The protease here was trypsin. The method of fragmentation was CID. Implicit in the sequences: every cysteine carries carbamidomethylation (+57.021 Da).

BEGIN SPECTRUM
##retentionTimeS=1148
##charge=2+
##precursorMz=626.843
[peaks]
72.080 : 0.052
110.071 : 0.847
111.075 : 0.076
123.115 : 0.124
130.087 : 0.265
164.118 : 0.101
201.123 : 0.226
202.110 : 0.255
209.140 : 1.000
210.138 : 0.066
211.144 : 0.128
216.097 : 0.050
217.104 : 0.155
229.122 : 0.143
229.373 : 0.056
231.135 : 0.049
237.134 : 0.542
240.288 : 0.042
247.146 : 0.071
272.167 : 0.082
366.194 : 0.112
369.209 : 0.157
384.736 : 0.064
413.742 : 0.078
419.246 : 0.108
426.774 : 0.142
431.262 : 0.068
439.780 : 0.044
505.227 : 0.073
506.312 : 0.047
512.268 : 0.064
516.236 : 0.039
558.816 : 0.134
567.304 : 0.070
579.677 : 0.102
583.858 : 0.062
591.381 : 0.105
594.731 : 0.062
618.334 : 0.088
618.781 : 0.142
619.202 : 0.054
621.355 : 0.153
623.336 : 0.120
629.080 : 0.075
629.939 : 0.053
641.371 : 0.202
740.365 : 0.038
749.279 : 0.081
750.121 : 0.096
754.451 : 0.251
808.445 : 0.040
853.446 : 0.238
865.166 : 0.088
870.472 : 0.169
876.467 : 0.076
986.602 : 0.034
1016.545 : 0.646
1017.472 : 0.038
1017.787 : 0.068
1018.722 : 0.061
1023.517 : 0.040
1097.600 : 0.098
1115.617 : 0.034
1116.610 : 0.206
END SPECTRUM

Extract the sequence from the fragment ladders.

The precursor at m/z 626.843, charge 2+, has a neutral mass of 1251.671 Da.

Beginning at water plus a proton (19.018), read the y ions from the C-terminus:
y2 272.167: +253.149 = a gap consistent with P + R
y? 641.371: +369.204 = a gap, left open
y? 754.451: +113.080 = L/I
y? 1016.545: +262.094 = a gap consistent with D + F, or M + M
y? 1115.617: +99.072 = V
Going from the last y ion to the whole peptide (MH+): 137.06 = H

From the N-terminus, the b series, with one proton (1.007) as its origin:
b2 237.134: +236.127 = a gap consistent with H + V
b? 740.365: +503.231 = a gap, left open
b? 853.446: +113.081 = L/I
Gap from the last b ion to MH+ - H2O: 381.22 = a gap, left open

Given the precursor mass, the b ion at 740.365 and the y ion at 641.371 break bonds that are 128.05 apart: Q
Given the precursor mass, the b ion at 853.446 and the y ion at 272.167 break bonds that are 128.07 apart: Q

From these steps alone: HV[262.094]LQLQ[253.149]. I and L are not distinguished.

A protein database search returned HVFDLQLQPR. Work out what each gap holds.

FD weighs 262.095, for the gap of 262.094.
PR weighs 253.154, for the gap of 253.149.
The peptide's calculated mass is 1251.672 Da.

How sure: near certain, 99%
What each peak is: 72.080 [Imm-V], 110.071 [Imm-H], 111.075 [Imm-H isotope], 209.140 [a2], 237.134 [b2], 272.167 [y2], 366.194 [b3-H2O], 369.209 [y6-NH3^2+], 618.334 [prec-NH3^2+], 641.371 [y5], 740.365 [b6], 754.451 [y6], 853.446 [b7], 1016.545 [y8], 1097.600 [y9-H2O], 1115.617 [y9]